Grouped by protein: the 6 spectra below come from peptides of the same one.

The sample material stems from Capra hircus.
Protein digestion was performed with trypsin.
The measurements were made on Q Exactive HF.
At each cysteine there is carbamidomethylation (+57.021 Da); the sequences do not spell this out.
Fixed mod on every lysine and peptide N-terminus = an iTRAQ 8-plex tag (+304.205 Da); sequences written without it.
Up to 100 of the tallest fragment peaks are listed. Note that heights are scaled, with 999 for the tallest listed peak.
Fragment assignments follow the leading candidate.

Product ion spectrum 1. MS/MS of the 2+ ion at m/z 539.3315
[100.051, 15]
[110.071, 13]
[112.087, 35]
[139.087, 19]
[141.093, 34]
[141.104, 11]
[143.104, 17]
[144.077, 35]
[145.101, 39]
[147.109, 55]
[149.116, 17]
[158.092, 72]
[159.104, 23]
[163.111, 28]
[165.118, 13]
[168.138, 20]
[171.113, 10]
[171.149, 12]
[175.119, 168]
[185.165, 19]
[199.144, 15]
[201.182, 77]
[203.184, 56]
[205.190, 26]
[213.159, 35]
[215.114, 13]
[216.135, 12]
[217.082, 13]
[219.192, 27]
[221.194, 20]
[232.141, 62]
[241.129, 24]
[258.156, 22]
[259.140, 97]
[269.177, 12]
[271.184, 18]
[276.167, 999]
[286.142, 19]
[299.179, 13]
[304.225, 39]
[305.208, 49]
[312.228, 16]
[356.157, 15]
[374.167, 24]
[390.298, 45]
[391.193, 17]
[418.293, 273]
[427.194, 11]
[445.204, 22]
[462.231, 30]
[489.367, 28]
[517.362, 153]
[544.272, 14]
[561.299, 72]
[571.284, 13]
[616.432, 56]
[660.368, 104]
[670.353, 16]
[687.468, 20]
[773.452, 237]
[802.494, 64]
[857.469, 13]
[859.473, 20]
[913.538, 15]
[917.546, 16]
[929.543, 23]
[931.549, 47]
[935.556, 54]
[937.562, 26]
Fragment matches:
- 175.119: y1
- 276.167: y2
- 391.193: y3
- 462.231: y4
- 561.299: y5
- 660.368: y6
- 418.293: b1
- 517.362: b2
- 616.432: b3
- 687.468: b4
- 802.494: b5
- 158.092: y1-NH3
- 258.156: y2-H2O
- 259.140: y2-NH3
- 374.167: y3-NH3
- 445.204: y4-NH3
- 544.272: y5-NH3
- 390.298: a1
- 489.367: a2
- 171.113: internal VA
- 171.149: internal VV-CO
- 199.144: internal VV
- 217.082: internal DT
- 286.142: internal VAD
- 112.087: imm. R-NH3
Proposed peptide: LVVADTR - 99%

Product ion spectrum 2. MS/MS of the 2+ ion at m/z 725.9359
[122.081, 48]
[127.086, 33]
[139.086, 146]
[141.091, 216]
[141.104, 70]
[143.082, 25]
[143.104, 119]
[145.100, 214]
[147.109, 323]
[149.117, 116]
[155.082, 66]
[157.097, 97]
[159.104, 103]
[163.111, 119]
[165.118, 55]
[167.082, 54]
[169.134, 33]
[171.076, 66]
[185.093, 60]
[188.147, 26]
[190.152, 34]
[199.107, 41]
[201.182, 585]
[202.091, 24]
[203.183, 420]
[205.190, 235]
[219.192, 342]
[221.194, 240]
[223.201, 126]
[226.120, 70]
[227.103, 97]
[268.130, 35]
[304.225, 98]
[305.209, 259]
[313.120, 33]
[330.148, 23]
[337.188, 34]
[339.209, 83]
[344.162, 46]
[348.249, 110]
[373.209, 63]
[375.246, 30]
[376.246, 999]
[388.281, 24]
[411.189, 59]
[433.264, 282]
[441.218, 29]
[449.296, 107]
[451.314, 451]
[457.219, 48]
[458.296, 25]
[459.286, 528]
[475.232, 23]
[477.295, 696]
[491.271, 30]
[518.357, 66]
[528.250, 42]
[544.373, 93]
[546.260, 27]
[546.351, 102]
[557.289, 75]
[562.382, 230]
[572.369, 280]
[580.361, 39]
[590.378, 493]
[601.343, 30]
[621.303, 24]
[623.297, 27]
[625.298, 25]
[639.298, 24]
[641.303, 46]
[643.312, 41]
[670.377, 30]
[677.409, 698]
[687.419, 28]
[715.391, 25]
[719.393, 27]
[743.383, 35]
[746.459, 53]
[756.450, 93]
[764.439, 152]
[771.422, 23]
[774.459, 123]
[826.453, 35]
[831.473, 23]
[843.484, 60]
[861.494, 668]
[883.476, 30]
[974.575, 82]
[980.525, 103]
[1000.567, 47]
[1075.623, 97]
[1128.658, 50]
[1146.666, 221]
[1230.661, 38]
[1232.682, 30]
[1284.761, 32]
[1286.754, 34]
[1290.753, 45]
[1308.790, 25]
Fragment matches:
- 451.314: y1
- 580.361: y2
- 677.409: y3
- 764.439: y4
- 861.494: y5
- 974.575: y6
- 1075.623: y7
- 376.246: b1
- 477.295: b2
- 590.378: b3
- 774.459: b5
- 1000.567: b7
- 843.484: y5-H2O
- 459.286: b2-H2O
- 572.369: b3-H2O
- 756.450: b5-H2O
- 348.249: a1
- 449.296: a2
- 562.382: a3
- 157.097: internal PS-CO
- 167.082: internal PS-H2O
- 185.093: internal PS
- 199.107: internal PE-CO
- 227.103: internal PE
- 305.209: whole tag
Proposed peptide: ATLPSPEK - 99%

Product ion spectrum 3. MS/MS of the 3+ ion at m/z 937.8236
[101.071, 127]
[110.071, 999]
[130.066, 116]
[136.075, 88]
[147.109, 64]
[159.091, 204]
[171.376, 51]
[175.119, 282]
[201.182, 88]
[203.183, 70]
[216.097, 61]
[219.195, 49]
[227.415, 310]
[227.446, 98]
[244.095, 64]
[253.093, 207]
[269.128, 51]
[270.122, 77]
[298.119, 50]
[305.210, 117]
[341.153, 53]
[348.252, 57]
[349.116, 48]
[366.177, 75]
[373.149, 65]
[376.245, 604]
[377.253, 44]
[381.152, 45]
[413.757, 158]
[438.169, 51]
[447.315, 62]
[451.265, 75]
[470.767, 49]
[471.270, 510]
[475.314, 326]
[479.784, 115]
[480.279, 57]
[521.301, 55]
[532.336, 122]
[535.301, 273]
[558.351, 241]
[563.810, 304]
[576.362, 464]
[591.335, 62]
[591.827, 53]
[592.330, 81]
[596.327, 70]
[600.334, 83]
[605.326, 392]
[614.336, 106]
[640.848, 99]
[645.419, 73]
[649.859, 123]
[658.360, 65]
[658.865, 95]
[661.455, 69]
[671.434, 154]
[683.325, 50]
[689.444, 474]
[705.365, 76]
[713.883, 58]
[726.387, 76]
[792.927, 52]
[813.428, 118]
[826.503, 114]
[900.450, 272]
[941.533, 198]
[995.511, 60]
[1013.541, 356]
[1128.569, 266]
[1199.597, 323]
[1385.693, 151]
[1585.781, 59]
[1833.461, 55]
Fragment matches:
- 175.119: y1
- 451.265: y3
- 726.387: y5
- 813.428: y6
- 900.450: y7
- 1013.541: y8
- 1128.569: y9
- 1199.597: y10
- 1385.693: y11
- 376.245: b1
- 475.314: b2
- 576.362: b3
- 689.444: b4
- 826.503: b5
- 413.757: b5++
- 941.533: b6
- 471.270: b6++
- 535.301: b7++
- 563.810: b8++
- 614.336: b9++
- 649.859: b10++
- 713.883: b11++
- 995.511: y8-H2O
- 558.351: b3-H2O
- 671.434: b4-H2O
- 605.326: b9-H2O++
- 640.848: b10-H2O++
- 705.365: b11-NH3++
- 348.252: a1
- 447.315: a2
- 661.455: a4
- 216.097: internal SQ
- 253.093: internal HD
- 366.177: internal LHD
- 373.149: internal WAD
- 381.152: internal HDQ
- 438.169: internal HDQG
- 101.071: imm. Q
- 110.071: imm. H
- 136.075: imm. Y
- 159.091: imm. W
- 305.210: whole tag
Proposed peptide: AVTLHDQGTAQWADLSSQFYLR - 90%

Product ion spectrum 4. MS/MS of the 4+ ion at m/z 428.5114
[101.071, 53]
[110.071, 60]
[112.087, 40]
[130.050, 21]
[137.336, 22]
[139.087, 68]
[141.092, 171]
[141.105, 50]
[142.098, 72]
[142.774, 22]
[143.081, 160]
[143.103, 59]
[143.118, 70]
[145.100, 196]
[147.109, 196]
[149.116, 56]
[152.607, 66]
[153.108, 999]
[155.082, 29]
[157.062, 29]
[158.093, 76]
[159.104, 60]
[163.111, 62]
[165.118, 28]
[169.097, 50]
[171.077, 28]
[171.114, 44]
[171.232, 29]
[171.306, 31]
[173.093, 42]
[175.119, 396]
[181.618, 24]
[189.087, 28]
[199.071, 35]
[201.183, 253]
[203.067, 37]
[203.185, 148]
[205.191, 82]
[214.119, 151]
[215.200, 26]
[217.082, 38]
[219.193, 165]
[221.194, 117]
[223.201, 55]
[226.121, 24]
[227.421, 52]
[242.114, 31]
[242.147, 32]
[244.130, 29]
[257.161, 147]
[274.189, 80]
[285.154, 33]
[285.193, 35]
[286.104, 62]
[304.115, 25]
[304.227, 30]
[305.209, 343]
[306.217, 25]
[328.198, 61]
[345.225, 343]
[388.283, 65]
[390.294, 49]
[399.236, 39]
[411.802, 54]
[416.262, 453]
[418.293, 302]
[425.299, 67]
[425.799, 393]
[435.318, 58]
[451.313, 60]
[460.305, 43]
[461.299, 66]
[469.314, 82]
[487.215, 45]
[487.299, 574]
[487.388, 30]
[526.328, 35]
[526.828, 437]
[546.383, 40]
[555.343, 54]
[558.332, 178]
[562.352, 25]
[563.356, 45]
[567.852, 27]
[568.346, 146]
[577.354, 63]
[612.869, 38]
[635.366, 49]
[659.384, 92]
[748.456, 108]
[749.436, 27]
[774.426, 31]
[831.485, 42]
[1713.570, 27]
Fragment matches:
- 175.119: y1
- 274.189: y2
- 345.225: y3
- 416.262: y4
- 487.299: y5
- 558.332: y6
- 659.384: y7
- 418.293: b1
- 425.799: b2++
- 469.314: b3++
- 526.828: b4++
- 577.354: b5++
- 612.869: b6++
- 158.093: y1-NH3
- 257.161: y2-NH3
- 328.198: y3-NH3
- 399.236: y4-NH3
- 460.305: b3-H2O++
- 568.346: b5-H2O++
- 143.081: internal AA
- 143.118: internal AV-CO
- 155.082: internal TA-H2O
- 171.114: internal AV
- 173.093: internal TA
- 189.087: internal DT-CO
- 199.071: internal DT-H2O
- 203.067: internal SD
- 214.119: internal AAA
- 217.082: internal DT
- 242.147: internal AAV
- 244.130: internal TAA
- 285.154: internal AAAA
- 286.104: internal SDT-H2O
- 304.115: internal SDT
- 635.366: internal KSD
- 112.087: imm. R-NH3
- 305.209: whole tag
Proposed peptide: LKSDTAAAAVR - 99%

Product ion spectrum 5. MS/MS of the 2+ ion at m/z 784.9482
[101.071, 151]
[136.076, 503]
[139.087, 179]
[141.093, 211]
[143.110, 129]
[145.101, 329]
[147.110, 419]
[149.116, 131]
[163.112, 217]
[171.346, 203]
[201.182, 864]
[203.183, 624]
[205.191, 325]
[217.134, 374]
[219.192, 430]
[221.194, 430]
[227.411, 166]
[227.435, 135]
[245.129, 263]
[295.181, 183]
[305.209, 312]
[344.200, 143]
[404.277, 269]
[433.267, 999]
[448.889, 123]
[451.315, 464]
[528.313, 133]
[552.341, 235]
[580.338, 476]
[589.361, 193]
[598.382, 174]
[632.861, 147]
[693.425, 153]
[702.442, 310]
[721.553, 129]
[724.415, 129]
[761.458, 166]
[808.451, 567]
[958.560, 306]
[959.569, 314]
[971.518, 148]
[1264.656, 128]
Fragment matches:
- 451.315: y1
- 598.382: y2
- 761.458: y3
- 433.267: b1
- 580.338: b2
- 693.425: b3
- 808.451: b4
- 971.518: b5
- 552.341: a2
- 101.071: imm. Q
- 136.076: imm. Y
Proposed peptide: QFLDYFK - 99%

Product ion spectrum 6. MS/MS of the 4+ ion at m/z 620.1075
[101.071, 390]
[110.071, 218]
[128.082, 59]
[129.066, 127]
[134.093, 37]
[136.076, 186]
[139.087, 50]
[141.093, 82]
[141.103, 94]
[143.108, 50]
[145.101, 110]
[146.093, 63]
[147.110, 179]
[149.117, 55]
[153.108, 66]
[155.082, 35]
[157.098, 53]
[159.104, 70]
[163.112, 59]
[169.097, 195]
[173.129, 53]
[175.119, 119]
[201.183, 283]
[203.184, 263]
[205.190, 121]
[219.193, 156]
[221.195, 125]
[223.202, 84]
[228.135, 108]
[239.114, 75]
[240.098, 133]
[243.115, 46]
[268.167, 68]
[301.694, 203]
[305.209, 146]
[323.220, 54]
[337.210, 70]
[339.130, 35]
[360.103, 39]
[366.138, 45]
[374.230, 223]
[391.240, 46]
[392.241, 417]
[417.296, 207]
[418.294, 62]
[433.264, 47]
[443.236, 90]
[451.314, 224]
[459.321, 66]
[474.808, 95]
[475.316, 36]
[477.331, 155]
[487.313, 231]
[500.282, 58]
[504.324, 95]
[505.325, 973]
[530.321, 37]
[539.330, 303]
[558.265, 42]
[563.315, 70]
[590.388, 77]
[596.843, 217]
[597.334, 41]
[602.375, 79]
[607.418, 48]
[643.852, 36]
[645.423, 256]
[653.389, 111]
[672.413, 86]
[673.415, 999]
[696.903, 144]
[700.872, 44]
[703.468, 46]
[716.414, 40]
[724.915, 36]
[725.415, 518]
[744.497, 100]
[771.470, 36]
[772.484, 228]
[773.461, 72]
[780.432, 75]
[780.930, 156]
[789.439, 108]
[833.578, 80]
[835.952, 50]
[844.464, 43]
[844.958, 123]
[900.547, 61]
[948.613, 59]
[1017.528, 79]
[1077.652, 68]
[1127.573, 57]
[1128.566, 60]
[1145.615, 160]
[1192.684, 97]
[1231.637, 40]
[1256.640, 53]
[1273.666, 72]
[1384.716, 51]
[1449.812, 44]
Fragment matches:
- 451.314: y1
- 607.418: y2
- 833.578: y4
- 417.296: y4++
- 948.613: y5
- 474.808: y5++
- 1077.652: y6
- 539.330: y6++
- 1192.684: y7
- 596.843: y7++
- 653.389: y8++
- 696.903: y9++
- 1449.812: y10
- 725.415: y10++
- 789.439: y11++
- 392.241: b1
- 505.325: b2
- 602.375: b3
- 673.415: b4
- 772.484: b5
- 900.547: b6
- 590.388: y2-NH3
- 703.468: y3-NH3
- 530.321: y6-H2O++
- 716.414: y10-H2O++
- 780.432: y11-H2O++
- 780.930: y11-NH3++
- 844.464: y12-H2O++
- 844.958: y12-NH3++
- 487.313: b2-H2O
- 477.331: a2
- 645.423: a4
- 141.103: internal PA-CO
- 169.097: internal PA
- 228.135: internal VQ
- 268.167: internal PAV
- 360.103: internal DED
- 101.071: imm. Q
- 305.209: whole tag
Proposed peptide: SLPAVQQGSLDEDLIRK - 99%

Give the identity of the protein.
Ubiquitin-like modifier-activating enzyme 1 (UBA1, A0A452FHX6).

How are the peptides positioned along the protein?
AVTLHDQGTAQWADLSSQFYLR (206-227), LVVADTR (294-300), SLPAVQQGSLDEDLIRK (477-493), LKSDTAAAAVR (635-645), ATLPSPEK (939-946), QFLDYFK (1082-1088).

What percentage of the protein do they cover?
6% (72 of 1166 residues).